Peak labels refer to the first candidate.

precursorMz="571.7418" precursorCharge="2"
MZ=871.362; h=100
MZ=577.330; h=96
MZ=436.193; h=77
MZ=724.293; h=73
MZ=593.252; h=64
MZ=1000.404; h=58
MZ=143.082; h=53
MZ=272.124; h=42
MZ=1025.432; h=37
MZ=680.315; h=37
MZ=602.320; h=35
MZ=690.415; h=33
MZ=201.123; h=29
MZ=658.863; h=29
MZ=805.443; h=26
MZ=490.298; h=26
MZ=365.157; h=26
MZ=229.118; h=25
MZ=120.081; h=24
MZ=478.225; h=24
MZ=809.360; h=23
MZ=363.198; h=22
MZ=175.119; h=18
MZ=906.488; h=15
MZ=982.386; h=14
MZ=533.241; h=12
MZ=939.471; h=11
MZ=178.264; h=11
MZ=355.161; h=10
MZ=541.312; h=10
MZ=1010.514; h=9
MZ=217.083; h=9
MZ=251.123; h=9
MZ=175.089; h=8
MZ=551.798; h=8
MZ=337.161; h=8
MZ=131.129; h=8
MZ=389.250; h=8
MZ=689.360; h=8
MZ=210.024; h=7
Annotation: 175.119 (y1), 363.198 (y3), 478.225 (y4), 593.252 (y5), 724.293 (y6), 871.362 (y7), 1000.404 (y8), 143.082 (b1), 272.124 (b2), 982.386 (y8-H2O), 217.083 (internal-DT), 120.081 (F immonium)
Interpretation: [Carbamyl]-VEFMDDTSR [moderate, 80%]
Observed mass: 1141.469 Da

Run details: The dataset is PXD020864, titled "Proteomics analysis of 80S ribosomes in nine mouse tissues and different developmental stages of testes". This one is from Mus musculus. Conditions of this sample: material: kidney; time: adult; extract: 80S ribosome (monosome) proteins. Proteins were cut into peptides with trypsin. MS2 spectra: HCD, acquired on Orbitrap Fusion Lumos.